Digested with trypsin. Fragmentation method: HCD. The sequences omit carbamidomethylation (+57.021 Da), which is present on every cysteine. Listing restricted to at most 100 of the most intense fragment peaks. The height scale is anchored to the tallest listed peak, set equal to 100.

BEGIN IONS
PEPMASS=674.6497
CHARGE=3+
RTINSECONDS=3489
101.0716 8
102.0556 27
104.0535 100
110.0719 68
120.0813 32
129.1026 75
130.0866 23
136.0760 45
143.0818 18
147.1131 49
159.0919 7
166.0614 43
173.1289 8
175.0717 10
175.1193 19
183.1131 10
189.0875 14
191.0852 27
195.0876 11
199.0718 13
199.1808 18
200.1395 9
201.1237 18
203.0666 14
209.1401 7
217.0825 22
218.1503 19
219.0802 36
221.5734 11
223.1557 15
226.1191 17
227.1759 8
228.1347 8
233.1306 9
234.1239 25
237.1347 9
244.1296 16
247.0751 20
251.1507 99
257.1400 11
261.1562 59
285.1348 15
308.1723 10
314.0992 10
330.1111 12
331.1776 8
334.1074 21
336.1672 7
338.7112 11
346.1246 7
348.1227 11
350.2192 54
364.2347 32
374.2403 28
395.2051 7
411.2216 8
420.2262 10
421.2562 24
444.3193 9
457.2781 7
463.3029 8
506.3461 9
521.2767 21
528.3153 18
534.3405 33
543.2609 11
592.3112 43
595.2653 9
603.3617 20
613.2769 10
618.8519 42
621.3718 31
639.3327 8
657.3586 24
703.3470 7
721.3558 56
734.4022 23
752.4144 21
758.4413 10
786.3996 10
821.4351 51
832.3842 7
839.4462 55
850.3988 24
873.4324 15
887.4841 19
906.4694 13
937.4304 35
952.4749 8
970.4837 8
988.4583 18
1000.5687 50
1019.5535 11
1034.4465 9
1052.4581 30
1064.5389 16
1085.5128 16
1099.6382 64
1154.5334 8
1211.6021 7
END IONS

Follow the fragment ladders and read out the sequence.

Converting the precursor at m/z 674.6497 (3+) to neutral mass gives 2020.927 Da.

y-ion ladder, read starting at the C-terminus, from H2O plus a proton (19.018):
y1 147.1131: +128.0953 = K
y2 261.1562: +114.0431 = N
y3 374.2403: +113.0841 = L/I
y4 521.2767: +147.0364 = M(+15.99)
y5 592.3112: +71.0345 = A
y6 721.3558: +129.0446 = E
y7 850.3988: +129.0430 = E
y8 937.4304: +87.0316 = S
y9 1052.4581: +115.0277 = D
Last y ion to MH+: 969.48 = a gap, left open

The b ions, taken from the N-terminus, build up from a proton (1.007):
b2 227.1759: +226.1686 = a gap consistent with L/I + L/I
b3 364.2347: +137.0588 = H
b4 421.2562: +57.0215 = G
b5 534.3405: +113.0843 = L/I
b6 621.3718: +87.0313 = S
b7 752.4144: +131.0426 = M
b8 839.4462: +87.0318 = S
b9 970.4837: +131.0375 = M
b10 1085.5128: +115.0291 = D

The steps fix [226.1686 Da]HGLSMSMDSEEAM(ox)LNK, where a mass stands for residues that they leave open. Mass does not tell L from I, so L stands for either.

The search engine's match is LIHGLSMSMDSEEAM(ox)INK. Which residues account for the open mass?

226.1686 = LI (calculated 226.168)
Peptide mass: 2020.927 Da (calculated).

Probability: 0.99
Peaks accounted for:
ion	m/z
Imm-E	102.0556
Imm-M	104.0535
Imm-H	110.0719
y1-H2O	129.1026
y1-NH3	130.0866
y1	147.1131
int. LS-CO	173.1289
int. DS-CO	175.0717
int. LS-H2O	183.1131
int. SE-CO	189.0875
int. SM-CO	191.0852
int. HG	195.0876
int. SE-H2O	199.0718
a2	199.1808
int. IN-CO	200.1395
int. LS	201.1237
int. DS	203.0666
int. SE	217.0825
int. SM	219.0802
int. IH-CO	223.1557
b2	227.1759
int. IN	228.1347
y2-NH3	244.1296
int. MD	247.0751
int. IH	251.1507
y2	261.1562
int. IHG	308.1723
int. EAM(ox)-H2O	330.1111
int. SMD	334.1074
int. SEE	346.1246
int. EAM(ox)	348.1227
b3	364.2347
y3	374.2403
int. HGLS	395.2051
b8-H2O++	411.2216
b8++	420.2262
b4	421.2562
y4-CH4SO	457.2781
a5	506.3461
y4	521.2767
y5-CH4SO	528.3153
b5	534.3405
b10++	543.2609
y5	592.3112
b6-H2O	603.3617
b6	621.3718
y6-CH4SO	657.3586
y6-H2O	703.3470
y6	721.3558
b7-H2O	734.4022
b7	752.4144
y7-CH4SO	786.3996
b8-H2O	821.4351
y7-H2O	832.3842
b8	839.4462
y7	850.3988
y8-CH4SO	873.4324
y8	937.4304
b9-H2O	952.4749
b9	970.4837
y9-CH4SO	988.4583
y9-H2O	1034.4465
y9	1052.4581
b10	1085.5128
b11-H2O	1154.5334